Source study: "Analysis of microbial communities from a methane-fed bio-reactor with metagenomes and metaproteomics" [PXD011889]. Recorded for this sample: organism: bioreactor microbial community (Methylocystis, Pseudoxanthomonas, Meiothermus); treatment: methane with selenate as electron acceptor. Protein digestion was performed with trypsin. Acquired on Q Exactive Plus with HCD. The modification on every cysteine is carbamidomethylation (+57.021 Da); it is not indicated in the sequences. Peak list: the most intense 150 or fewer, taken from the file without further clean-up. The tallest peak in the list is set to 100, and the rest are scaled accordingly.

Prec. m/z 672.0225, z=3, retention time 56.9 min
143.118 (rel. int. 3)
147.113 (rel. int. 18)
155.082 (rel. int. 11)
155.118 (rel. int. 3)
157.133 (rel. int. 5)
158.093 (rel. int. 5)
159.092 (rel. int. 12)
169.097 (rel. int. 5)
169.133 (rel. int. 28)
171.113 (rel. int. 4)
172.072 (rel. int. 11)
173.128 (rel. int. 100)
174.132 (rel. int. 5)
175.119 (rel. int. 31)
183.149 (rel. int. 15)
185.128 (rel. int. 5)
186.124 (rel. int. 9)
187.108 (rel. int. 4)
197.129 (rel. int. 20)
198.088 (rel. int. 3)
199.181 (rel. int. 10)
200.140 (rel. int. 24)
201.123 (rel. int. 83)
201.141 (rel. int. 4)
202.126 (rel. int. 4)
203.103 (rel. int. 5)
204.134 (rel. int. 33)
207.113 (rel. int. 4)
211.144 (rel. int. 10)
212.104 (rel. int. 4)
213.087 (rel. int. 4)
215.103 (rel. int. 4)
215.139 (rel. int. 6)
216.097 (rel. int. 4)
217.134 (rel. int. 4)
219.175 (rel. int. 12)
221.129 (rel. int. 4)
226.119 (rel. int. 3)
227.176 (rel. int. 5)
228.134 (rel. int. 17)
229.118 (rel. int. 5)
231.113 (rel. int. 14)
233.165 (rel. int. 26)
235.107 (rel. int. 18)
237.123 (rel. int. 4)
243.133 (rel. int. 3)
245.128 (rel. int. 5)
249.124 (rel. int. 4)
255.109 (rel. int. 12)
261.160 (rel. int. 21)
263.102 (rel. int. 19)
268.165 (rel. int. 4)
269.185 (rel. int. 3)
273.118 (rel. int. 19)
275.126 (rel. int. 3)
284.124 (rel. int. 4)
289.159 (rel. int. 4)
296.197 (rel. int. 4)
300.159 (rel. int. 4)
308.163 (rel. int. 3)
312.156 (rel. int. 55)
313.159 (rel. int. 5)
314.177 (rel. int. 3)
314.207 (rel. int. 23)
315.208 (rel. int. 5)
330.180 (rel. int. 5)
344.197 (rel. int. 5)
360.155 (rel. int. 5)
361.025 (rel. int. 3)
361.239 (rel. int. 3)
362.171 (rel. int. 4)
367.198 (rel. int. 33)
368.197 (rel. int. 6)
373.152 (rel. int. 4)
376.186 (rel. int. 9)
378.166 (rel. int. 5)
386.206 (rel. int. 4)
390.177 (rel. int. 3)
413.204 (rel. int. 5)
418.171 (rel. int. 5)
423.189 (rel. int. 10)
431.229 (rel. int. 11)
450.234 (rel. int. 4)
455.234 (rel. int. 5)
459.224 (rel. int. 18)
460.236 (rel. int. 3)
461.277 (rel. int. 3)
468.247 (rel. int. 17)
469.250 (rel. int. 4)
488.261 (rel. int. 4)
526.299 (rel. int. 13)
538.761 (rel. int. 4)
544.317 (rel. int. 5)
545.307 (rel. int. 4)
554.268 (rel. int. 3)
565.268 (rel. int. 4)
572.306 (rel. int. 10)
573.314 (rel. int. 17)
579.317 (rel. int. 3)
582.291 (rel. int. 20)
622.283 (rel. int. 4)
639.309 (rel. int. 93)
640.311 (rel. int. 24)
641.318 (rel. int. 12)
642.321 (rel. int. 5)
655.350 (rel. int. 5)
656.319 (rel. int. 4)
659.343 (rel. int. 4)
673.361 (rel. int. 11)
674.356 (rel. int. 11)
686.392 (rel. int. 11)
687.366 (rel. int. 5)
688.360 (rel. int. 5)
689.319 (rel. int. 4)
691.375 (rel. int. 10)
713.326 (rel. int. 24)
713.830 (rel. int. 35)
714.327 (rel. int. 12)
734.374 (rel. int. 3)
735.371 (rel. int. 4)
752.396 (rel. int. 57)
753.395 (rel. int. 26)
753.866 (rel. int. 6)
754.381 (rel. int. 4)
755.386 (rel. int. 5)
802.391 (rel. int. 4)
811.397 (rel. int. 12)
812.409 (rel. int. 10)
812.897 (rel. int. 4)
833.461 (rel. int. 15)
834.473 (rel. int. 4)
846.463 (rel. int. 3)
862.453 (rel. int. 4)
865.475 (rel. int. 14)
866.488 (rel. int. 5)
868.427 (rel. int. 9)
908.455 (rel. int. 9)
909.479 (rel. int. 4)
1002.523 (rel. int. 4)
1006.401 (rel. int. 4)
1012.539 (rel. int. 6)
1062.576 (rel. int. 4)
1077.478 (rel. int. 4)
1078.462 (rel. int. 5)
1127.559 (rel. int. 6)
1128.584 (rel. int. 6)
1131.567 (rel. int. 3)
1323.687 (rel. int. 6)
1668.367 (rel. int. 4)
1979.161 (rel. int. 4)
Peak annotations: y1 +K (147.113) | y2 +G (204.134) | y3 +Y (367.198) | y4 +T (468.247) | y5 +N (582.291) | y6 +G (639.309) | y7 +I (752.396) | y8 +L (865.475) | y9 +F (1012.539) | y10 +D (1127.559) | y12 +PV (1323.687) | b2 +SL (201.123) | b3 +L (314.207) | b4 +F (461.277) | b6 +TE (691.375) | b9 +PVD (1002.523) | y2-H2O (186.124) | y2-NH3 (187.108) | y4-H2O (450.234) | y5-NH3 (565.268) | y6-NH3 (622.283) | y7-H2O (734.374) | y7-NH3 (735.371) | b3-H2O (296.197) | b5-H2O (544.317) | b10-H2O (1131.567) | a2 (173.128) | int(IG-CO) (143.118) | int(PV-CO) (169.133) | int(IG) (171.113) | int(GN) (172.072) | int(PV) (197.129) | int(NT-H2O) (198.088) | int(LL-CO) (199.181) | int(VD) (215.103) | int(NT) (216.097) | int(FT-CO) (221.129) | int(LL) (227.176) | int(FT-H2O) (231.113) | int(LF-CO) (233.165) | int(DF-CO) (235.107) | int(FT) (249.124) | int(GNT-H2O) (255.109) | int(LF) (261.160) | int(DF) (263.102) | int(GNT) (273.118) | int(PVD) (312.156) | int(FTE-H2O) (360.155) | int(VDF) (362.171) | int(DFL) (376.186) | int(FTE) (378.166) | int(IGNT) (386.206) | int(PVDF) (459.224) | int(PVDFL) (572.306) | a2+i (174.132) | b2+i (202.126) | int(PVD)+i (313.159) | b3+i (315.208) | y4+i (469.250) | y6+i (640.311) | y6+2i (641.318) | y6+3i (642.321) | y7+i (753.395)
Peptide candidates:
1. SLLFTEPVDFLIGNTYGK, 99%
Modifications: none
Chemical formula: C95H144N20O28
Precursor error: -0.1 ppm
Share of listed intensity explained: 62%
Cleavages seen: 14 of 17